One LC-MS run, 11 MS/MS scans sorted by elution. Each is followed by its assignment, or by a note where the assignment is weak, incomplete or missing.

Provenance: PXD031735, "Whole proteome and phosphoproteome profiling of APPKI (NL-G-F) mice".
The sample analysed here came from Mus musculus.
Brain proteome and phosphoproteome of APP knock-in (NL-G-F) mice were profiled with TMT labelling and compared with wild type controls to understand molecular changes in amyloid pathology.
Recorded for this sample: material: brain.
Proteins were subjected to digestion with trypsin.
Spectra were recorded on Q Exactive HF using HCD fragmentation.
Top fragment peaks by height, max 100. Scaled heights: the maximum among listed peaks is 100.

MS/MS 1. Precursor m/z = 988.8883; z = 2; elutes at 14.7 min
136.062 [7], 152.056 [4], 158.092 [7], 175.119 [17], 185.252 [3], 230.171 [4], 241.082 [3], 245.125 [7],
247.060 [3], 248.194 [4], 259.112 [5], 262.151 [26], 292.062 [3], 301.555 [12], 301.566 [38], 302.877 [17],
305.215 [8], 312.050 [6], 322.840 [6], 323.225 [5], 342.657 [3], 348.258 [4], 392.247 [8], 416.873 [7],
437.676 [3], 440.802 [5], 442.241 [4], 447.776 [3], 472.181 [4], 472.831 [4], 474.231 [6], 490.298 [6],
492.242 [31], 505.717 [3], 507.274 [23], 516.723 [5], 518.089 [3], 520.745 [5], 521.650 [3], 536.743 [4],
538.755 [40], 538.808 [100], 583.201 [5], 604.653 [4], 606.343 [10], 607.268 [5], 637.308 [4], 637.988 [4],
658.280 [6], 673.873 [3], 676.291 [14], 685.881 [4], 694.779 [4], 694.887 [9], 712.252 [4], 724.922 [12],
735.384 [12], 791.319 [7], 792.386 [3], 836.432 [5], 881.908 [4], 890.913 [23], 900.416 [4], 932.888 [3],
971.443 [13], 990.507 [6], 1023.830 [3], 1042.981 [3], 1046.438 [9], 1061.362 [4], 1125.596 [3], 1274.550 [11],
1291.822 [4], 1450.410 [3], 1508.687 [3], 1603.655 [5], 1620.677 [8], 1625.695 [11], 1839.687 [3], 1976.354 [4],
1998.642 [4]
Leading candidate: (tmtpro)-SDVETAT(ph)DS(ph)DTESR [0.90]; else (tmtpro)-SDVET(ph)ATDS(ph)DTESR [0.10]
Fragment matches, taking the likeliest candidate:
- y1-17, 158.092
- y1, 175.119
- y2-17, 245.125
- y2, 262.151
- tag ion, 305.215
- b1, 392.247
- y4-18, 474.231
- y4, 492.242
- b2, 507.274
- b3, 606.343
- y5, 607.268
- y6-98, 676.291
- b4, 735.384
- y7-98, 791.319
- b5, 836.432
- b7-98, 990.507

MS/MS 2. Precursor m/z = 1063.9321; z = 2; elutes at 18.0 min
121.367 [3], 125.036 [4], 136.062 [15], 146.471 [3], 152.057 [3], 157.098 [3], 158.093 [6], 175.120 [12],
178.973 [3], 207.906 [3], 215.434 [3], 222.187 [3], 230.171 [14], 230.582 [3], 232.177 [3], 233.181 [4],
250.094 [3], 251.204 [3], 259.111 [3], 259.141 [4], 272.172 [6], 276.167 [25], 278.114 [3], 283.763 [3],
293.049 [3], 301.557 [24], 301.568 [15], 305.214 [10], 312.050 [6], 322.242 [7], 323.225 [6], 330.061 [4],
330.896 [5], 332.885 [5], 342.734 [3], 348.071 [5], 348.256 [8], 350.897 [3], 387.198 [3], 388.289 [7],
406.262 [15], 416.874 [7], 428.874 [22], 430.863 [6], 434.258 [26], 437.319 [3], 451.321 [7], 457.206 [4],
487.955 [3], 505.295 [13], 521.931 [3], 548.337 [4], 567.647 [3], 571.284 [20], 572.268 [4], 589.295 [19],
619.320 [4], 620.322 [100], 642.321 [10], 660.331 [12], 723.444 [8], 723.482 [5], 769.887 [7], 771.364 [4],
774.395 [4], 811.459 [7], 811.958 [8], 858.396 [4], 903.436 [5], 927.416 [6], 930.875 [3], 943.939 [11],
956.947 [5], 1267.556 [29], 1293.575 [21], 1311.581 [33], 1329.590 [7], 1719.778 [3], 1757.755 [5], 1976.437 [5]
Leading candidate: (tmtpro)-EADPGETS(ph)S(ph)EAPSETR [0.55]; else (tmtpro)-EADPGET(ph)SS(ph)EAPSETR [0.35]
Fragment matches, taking the likeliest candidate:
- y1-17, 158.093
- y1, 175.120
- y2-17, 259.141
- y2, 276.167
- tag ion, 305.214
- y3-18, 387.198
- a1, 406.262
- b1, 434.258
- b2, 505.295
- y5-18, 571.284
- y5-17, 572.268
- y5, 589.295
- b3, 620.322
- y6-18, 642.321
- y6, 660.331
- y7-18, 771.364
- b5, 774.395
- y8-98, 858.396
- b6, 903.436

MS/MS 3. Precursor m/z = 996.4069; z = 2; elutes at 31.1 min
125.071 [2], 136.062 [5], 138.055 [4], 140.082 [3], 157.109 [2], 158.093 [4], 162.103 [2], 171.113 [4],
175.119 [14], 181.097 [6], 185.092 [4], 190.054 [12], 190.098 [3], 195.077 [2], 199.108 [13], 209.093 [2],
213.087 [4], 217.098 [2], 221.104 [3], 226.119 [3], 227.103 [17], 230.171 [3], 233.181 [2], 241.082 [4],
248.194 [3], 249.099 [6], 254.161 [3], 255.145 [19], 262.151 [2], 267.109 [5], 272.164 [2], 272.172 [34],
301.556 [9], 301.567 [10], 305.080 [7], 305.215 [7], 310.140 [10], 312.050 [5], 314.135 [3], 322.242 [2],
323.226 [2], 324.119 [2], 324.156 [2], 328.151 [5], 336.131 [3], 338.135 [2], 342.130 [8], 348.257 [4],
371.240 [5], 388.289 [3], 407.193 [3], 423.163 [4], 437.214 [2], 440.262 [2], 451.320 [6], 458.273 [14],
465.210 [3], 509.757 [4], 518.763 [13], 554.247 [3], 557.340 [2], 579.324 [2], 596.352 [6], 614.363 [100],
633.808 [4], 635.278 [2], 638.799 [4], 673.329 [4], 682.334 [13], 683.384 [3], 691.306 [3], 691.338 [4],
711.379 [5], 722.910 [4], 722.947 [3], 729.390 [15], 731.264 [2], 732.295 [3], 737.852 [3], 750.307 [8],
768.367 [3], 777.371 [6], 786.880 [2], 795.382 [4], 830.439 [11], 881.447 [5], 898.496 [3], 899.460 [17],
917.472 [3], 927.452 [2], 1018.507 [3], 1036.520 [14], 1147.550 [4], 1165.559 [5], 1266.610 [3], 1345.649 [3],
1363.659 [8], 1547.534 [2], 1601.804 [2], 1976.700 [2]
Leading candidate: (ac)-M(ox)DPEPTEHS(ph)TDGVSVPR [0.98]
Fragment matches:
- y1-18, 157.109
- y1-17, 158.093
- internal PT-28, 171.113
- y1, 175.119
- internal PT-18, 181.097
- internal DP-28, 185.092
- b1, 190.054
- internal PT, 199.108
- internal PE-18, 209.093
- internal DP, 213.087
- internal PE, 227.103
- b2-64, 241.082
- internal EH-18, 249.099
- y2-18, 254.161
- y2-17, 255.145
- internal EH, 267.109
- y2, 272.172
- b2, 305.080
- internal EPT-18, 310.140
- internal DPE-18, 324.119
- internal PEP, 324.156
- internal EPT, 328.151
- b3-64, 338.135
- internal DPE, 342.130
- y3, 371.240
- y4-18, 440.262
- y4, 458.273
- internal PTEH, 465.210
- y10-98^2, 518.763
- internal PEPTE, 554.247
- y5, 557.340
- y6-18, 596.352
- y6, 614.363
- y12-98^2, 633.808
- y13-98^2, 682.334
- internal PEPTEH, 691.306
- y7-18, 711.379
- y7, 729.390
- y15-98^2, 795.382
- y8, 830.439
- y9-98, 899.460
- y10-98, 1036.520
- y11-98, 1165.559
- y12-98, 1266.610
- y13-98, 1363.659

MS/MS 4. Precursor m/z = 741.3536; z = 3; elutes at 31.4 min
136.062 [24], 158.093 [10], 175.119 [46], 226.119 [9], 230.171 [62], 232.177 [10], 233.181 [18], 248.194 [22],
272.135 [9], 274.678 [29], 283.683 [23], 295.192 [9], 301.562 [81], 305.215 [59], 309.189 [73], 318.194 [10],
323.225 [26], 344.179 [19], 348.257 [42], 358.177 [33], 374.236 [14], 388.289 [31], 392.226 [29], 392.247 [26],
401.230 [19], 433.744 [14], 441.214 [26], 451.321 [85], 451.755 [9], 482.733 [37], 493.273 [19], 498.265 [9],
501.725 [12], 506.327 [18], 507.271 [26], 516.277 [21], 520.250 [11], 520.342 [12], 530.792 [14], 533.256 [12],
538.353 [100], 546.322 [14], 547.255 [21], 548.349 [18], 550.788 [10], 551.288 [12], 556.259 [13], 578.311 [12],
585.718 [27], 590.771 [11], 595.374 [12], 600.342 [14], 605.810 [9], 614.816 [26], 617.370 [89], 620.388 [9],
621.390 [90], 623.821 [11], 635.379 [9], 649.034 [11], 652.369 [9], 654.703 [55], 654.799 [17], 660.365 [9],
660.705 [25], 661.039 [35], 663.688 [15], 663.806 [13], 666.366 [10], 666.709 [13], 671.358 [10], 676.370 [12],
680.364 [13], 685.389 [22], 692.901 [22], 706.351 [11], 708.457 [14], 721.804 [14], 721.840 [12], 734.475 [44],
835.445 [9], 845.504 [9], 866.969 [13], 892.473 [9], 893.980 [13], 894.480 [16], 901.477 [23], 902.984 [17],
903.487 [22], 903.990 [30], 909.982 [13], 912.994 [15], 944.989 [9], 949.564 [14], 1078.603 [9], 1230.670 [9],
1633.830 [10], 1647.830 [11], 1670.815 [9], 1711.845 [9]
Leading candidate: (tmtpro)-SRS(ph)PSTES(ph)QLM(ox)SK(tmtpro) [0.75]; else (tmtpro)-SRS(ph)PS(ph)TESQLM(ox)SK(tmtpro) [0.10]; else (tmtpro)-SRSPS(ph)TES(ph)QLM(ox)SK(tmtpro) [0.05]
Fragment matches, taking the likeliest candidate:
- b2^2, 274.678
- tag ion, 305.215
- b3-98^2, 309.189
- b3^2, 358.177
- b1, 392.247
- b5-98^2, 401.230
- b5-18^2, 441.214
- y1, 451.321
- b6-98^2, 451.755
- b7-98^2, 516.277
- y2-18, 520.342
- y2, 538.353
- b2, 548.349
- b7-18^2, 556.259
- b3-98, 617.370
- y3-64, 621.390
- b9-98^2, 663.806
- y3, 685.389
- y4-64, 734.475

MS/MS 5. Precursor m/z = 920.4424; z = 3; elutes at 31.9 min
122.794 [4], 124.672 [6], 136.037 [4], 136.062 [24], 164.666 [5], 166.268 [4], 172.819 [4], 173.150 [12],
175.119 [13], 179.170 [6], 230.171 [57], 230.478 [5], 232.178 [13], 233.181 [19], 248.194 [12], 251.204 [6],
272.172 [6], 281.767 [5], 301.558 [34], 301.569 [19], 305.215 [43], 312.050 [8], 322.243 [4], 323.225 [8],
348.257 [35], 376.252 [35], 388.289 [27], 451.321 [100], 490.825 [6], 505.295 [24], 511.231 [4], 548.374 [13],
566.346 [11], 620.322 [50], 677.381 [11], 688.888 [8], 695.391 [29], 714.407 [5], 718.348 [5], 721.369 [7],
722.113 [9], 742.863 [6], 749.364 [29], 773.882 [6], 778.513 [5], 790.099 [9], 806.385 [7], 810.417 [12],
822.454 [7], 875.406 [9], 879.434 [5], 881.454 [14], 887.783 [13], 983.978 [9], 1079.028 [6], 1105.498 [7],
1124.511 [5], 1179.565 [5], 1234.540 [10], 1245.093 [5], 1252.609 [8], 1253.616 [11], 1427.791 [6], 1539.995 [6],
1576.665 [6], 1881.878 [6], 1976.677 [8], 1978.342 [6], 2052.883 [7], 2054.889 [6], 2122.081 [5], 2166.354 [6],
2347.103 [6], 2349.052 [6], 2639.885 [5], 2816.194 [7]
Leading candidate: (tmtpro)-AEDEGS(ph)TEEGGK(tmtpro)ADEDK(tmtpro) [0.75]; else (tmtpro)-AEDEGST(ph)EEGGK(tmtpro)ADEDK(tmtpro) [0.25]
Fragment matches, taking the likeliest candidate:
- tag ion, 305.215
- a1, 348.257
- b1, 376.252
- y1, 451.321
- b2, 505.295
- y2, 566.346
- b3, 620.322
- y3-18, 677.381
- y3, 695.391
- y8^2, 714.407
- a4, 721.369
- b4, 749.364
- b5, 806.385
- y4, 810.417
- b6-98, 875.406
- y5, 881.454
- precursor-98^3, 887.783
- b14-98^2, 983.978
- y15-98^2, 1079.028
- b8-98, 1105.498
- b9-98, 1234.540
- y8, 1427.791

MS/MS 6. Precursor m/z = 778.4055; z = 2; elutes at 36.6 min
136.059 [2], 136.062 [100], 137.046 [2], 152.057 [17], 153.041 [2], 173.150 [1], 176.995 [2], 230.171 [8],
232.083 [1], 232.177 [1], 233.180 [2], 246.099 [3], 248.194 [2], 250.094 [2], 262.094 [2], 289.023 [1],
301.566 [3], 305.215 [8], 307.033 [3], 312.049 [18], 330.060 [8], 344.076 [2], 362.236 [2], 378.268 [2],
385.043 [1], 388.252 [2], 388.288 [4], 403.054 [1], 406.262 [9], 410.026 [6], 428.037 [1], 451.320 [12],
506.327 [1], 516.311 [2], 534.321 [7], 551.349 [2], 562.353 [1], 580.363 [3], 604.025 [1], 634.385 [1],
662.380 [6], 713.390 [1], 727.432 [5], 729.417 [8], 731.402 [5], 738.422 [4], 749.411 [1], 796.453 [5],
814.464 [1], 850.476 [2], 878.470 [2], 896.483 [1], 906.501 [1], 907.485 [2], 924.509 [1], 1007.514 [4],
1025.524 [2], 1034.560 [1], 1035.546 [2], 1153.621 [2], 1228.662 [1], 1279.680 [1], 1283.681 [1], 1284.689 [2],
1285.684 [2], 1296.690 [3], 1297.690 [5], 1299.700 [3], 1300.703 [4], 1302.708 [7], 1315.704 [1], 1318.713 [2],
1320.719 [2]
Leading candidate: (tmtpro)-TQQS(ph)FEK(tmtpro) [0.99]
Fragment matches:
- tag ion, 305.215
- a1, 378.268
- b1, 406.262
- y1, 451.320
- a2, 506.327
- b2-18, 516.311
- b2, 534.321
- y2-18, 562.353
- y2, 580.363
- a3, 634.385
- b3, 662.380
- y3, 727.432
- precursor-98^2, 729.417
- b4-98, 731.402
- y4-98, 796.453
- b5-98, 878.470
- y5-98, 924.509
- b6-98, 1007.514

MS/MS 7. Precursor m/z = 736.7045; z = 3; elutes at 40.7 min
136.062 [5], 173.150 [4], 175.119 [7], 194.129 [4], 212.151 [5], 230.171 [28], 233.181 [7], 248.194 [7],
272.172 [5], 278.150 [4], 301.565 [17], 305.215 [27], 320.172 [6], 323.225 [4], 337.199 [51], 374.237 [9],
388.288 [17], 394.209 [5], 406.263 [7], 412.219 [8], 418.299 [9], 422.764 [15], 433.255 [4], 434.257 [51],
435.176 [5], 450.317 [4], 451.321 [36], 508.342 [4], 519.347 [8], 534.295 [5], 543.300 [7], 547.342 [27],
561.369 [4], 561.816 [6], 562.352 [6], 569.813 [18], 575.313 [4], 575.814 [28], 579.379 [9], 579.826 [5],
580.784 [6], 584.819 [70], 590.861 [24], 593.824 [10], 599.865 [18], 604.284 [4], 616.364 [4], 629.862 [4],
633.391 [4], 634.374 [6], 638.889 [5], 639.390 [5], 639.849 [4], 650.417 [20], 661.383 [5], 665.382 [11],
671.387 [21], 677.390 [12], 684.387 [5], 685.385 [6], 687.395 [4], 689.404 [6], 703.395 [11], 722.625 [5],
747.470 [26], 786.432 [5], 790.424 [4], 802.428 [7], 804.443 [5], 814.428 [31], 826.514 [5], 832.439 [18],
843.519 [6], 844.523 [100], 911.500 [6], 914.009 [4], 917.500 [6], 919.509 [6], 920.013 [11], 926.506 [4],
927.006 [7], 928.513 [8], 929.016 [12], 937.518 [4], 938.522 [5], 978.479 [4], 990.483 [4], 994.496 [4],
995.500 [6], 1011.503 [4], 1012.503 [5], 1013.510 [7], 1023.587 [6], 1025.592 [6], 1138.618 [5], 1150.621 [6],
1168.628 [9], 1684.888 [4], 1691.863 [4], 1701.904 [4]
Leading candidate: (tmtpro)-ELSS(ph)EPRT(ph)PPAQK(tmtpro) [0.95]
Fragment matches:
- tag ion, 305.215
- y4^2, 374.237
- internal PPAQ, 394.209
- a1, 406.263
- y5^2, 422.764
- b1, 434.257
- internal PRT(ph), 435.176
- y1, 451.321
- a2, 519.347
- b7-98^2, 543.300
- b2, 547.342
- y2-18, 561.369
- y2-17, 562.352
- y2, 579.379
- y8-98^2, 590.861
- b3-18, 616.364
- y3-17, 633.391
- b3, 634.374
- y8^2, 639.849
- y3, 650.417
- b4-98, 703.395
- y4, 747.470
- b5-98, 832.439
- y5, 844.523

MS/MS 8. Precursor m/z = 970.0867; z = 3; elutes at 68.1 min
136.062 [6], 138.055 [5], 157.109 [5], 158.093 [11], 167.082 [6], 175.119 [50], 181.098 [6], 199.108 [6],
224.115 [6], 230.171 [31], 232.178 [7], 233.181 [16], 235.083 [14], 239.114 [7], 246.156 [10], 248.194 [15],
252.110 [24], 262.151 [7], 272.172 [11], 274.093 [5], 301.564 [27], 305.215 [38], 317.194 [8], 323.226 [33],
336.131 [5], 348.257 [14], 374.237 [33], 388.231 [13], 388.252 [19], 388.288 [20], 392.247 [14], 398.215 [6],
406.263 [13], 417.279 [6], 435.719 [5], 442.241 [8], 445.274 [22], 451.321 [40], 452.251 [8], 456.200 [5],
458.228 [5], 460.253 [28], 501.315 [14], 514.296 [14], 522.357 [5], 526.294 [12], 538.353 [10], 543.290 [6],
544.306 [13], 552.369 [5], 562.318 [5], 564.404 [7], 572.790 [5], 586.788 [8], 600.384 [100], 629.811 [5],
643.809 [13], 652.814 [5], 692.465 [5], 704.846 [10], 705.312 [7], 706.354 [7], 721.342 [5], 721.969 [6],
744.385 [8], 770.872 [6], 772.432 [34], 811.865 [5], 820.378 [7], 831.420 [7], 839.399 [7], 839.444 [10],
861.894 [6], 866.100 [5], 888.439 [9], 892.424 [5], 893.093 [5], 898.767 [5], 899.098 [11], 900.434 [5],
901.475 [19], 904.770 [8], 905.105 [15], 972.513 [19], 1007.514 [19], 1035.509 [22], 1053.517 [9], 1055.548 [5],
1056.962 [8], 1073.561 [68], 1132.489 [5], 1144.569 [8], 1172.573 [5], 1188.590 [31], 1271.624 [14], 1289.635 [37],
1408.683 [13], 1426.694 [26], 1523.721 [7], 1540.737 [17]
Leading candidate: (tmtpro)-SAS(ph)T(ph)ESGFHNHTDTAEGDVLAAAR [0.25]; else (tmtpro)-SAS(ph)TES(ph)GFHNHTDTAEGDVLAAAR [0.20]; else (tmtpro)-S(ph)ASTES(ph)GFHNHTDTAEGDVLAAAR [0.10]; else (tmtpro)-SAST(ph)ES(ph)GFHNHTDTAEGDVLAAAR [0.10]
Fragment matches, taking the likeliest candidate:
- y1-18, 157.109
- y1-17, 158.093
- y1, 175.119
- internal HN-28, 224.115
- internal HT, 239.114
- y2, 246.156
- internal HN, 252.110
- tag ion, 305.215
- y3, 317.194
- y4, 388.231
- b1, 392.247
- b2-18, 445.274
- internal GFHN, 456.200
- y5, 501.315
- y6, 600.384
- y14-18^2, 704.846
- y15^2, 770.872
- y8, 772.432
- y16^2, 839.399
- y9, 901.475
- y10, 972.513
- y11-18, 1055.548
- y11, 1073.561
- y12, 1188.590
- y13-18, 1271.624
- y13, 1289.635
- y14-18, 1408.683
- y14, 1426.694
- y15-17, 1523.721
- y15, 1540.737

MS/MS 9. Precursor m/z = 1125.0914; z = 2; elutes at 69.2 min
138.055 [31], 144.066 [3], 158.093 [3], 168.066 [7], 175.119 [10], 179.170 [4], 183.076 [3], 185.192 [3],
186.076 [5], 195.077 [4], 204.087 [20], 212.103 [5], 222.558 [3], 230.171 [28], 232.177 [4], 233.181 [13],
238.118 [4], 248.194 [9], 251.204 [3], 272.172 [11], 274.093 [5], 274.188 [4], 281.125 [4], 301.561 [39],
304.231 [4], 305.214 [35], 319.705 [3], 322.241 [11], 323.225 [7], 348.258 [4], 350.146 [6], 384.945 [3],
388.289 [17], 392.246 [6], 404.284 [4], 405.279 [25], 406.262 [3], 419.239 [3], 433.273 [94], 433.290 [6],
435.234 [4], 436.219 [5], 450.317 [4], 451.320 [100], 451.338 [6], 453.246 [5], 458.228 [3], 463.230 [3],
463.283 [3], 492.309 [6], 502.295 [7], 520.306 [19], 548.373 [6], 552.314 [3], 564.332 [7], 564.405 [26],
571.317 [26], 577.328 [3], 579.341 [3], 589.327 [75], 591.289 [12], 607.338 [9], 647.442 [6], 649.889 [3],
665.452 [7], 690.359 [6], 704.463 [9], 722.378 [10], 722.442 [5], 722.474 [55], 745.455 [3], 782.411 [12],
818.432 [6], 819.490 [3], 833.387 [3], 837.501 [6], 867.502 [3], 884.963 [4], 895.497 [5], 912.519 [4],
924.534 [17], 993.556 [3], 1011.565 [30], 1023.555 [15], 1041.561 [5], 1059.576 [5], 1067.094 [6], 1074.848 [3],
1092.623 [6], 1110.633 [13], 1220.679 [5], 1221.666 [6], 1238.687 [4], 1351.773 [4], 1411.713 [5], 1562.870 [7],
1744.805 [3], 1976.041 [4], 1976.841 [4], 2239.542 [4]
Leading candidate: (tmtpro)-QSS(ph)PNLQVSSDGTLK(tmtpro) [0.99]
Fragment matches:
- internal PN, 212.103
- tag ion, 305.214
- a1, 405.279
- b1, 433.273
- y1, 451.320
- internal PNLQ, 453.246
- a2, 492.309
- b2-18, 502.295
- b2, 520.306
- internal PNLQV, 552.314
- y2, 564.405
- b3-98, 589.327
- y3-18, 647.442
- y3, 665.452
- y4-18, 704.463
- y4, 722.474
- y5-18, 819.490
- y5, 837.501
- y6, 924.534
- y7-18, 993.556
- y7, 1011.565
- b7-98, 1041.561
- y8-18, 1092.623
- y8, 1110.633
- y9-18, 1220.679
- y9-17, 1221.666
- y9, 1238.687
- y10, 1351.773
- y12, 1562.870

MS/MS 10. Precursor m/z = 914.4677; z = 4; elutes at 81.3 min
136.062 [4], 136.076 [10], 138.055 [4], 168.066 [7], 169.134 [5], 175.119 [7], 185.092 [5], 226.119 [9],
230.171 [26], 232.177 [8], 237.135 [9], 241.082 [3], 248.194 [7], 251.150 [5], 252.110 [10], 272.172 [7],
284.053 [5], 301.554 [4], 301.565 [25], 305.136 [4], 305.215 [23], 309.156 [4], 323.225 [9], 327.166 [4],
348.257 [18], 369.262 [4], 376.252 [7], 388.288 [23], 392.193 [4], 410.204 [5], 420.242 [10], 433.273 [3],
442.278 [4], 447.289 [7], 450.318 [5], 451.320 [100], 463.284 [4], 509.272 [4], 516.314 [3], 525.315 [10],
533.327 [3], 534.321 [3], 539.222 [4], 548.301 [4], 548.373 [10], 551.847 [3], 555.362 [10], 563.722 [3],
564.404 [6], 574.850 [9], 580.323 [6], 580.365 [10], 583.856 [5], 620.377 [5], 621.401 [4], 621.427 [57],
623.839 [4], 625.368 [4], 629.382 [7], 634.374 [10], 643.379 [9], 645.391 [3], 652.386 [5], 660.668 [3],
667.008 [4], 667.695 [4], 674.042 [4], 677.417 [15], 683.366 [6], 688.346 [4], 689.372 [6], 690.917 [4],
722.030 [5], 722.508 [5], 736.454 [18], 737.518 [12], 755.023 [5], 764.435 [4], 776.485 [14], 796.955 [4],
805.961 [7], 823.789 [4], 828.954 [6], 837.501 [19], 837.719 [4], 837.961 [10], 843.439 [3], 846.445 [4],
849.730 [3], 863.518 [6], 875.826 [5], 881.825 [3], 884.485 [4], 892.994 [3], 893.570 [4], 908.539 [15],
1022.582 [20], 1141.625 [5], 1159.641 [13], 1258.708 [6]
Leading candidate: (tmtpro)-K(tmtpro)SS(ph)SSVHLM(ox)EPQT(ph)TVVHNATDGIK(tmtpro) [0.30]; else (tmtpro)-K(tmtpro)SS(ph)SSVHLM(ox)EPQTT(ph)VVHNATDGIK(tmtpro) [0.20]; else (tmtpro)-K(tmtpro)S(ph)SSSVHLM(ox)EPQT(ph)TVVHNATDGIK(tmtpro) [0.15]; else (tmtpro)-K(tmtpro)S(ph)SSSVHLM(ox)EPQTT(ph)VVHNATDGIK(tmtpro) [0.10]
Fragment matches, taking the likeliest candidate:
- tag ion, 305.215
- b1^2, 369.262
- y9^3, 420.242
- b3-98^2, 447.289
- y1, 451.320
- b5-98^2, 534.321
- y2, 564.404
- y8^2, 580.323
- b6-98^2, 583.856
- y3, 621.427
- b6-18^2, 623.839
- b7-98^2, 652.386
- y4, 736.454
- b1, 737.518
- y5, 837.501
- b3-98, 893.570
- y6, 908.539
- y7, 1022.582
- y8-18, 1141.625
- y8, 1159.641
- y9, 1258.708

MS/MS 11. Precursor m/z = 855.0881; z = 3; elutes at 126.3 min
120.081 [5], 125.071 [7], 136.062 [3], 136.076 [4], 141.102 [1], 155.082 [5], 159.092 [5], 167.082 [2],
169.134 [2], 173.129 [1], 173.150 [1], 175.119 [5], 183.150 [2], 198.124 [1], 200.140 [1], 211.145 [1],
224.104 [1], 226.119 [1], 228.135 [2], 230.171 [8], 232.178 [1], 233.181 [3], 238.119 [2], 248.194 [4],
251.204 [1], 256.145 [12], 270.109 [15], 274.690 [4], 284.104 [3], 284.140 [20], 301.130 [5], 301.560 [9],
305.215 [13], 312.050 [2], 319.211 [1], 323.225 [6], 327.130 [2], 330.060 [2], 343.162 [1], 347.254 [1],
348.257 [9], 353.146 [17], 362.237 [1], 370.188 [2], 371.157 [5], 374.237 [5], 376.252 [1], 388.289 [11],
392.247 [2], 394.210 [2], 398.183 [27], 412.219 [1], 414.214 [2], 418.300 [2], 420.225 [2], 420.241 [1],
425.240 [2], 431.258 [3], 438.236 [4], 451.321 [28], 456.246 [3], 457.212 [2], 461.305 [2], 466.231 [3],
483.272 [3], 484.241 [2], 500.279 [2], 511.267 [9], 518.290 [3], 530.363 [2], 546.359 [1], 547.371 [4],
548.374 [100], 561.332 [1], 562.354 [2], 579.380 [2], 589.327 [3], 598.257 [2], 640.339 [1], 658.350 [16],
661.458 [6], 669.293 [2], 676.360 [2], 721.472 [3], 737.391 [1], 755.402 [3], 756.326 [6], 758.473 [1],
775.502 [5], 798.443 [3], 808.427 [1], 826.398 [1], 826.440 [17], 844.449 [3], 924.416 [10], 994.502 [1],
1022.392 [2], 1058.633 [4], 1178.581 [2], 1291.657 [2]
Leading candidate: (tmtpro)-S(ph)GSAS(ph)PAPGDTLPWNLPK(tmtpro) [0.40]; else (tmtpro)-SGS(ph)AS(ph)PAPGDTLPWNLPK(tmtpro) [0.40]; else (tmtpro)-SGS(ph)ASPAPGDT(ph)LPWNLPK(tmtpro) [0.05]; else (tmtpro)-S(ph)GSASPAPGDT(ph)LPWNLPK(tmtpro) [0.05]
Fragment matches, taking the likeliest candidate:
- imm. W, 159.092
- internal APG, 226.119
- internal PGD, 270.109
- y2^2, 274.690
- tag ion, 305.215
- internal PGDT, 371.157
- internal PWN, 398.183
- internal WNL, 414.214
- b2-98, 431.258
- y1, 451.321
- internal PGDTL, 484.241
- internal LPWN, 511.267
- b3-98, 518.290
- y2-18, 530.363
- y2, 548.374
- b4-98, 589.327
- b3-18, 598.257
- y3, 661.458
- b4-18, 669.293
- b5-98, 756.326
- y4-17, 758.473
- y4, 775.502
- y12-17^2, 798.443
- b7-98, 924.416
- b7, 1022.392
- y6, 1058.633